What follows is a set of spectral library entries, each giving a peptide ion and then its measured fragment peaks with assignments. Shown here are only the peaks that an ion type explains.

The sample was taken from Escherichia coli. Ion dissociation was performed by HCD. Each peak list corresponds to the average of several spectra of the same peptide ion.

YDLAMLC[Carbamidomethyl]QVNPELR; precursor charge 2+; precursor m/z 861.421
136.0759 (100) imm Y,
175.1193 (43) y1,
279.0977 (16) b2,
392.1824 (22) b3,
514.2997 (21) y4,
628.3415 (15) y5,
1015.4977 (31) y8,
1128.5850 (23) y9,
1259.6237 (17) y10
Assignment confidence: 0.99

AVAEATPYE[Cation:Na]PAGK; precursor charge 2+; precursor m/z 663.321
102.0548 (7) imm E,
129.1025 (21) y1-H2O,
130.0865 (14) y1-NH3,
143.1182 (100) a2,
147.1131 (19) y1,
171.1131 (87) b2,
173.0923 (15) internal-AT,
204.1347 (29) y2,
242.1505 (19) b3,
272.1244 (10) internal-AEA,
275.1722 (8) y3,
372.2255 (15) y4,
783.3653 (34) y7,
884.4126 (14) y8,
926.4246 (18) a9,
954.4200 (15) b9,
955.4464 (38) y9,
1084.4951 (21) y10,
1155.5308 (49) y11
Assignment confidence: 0.99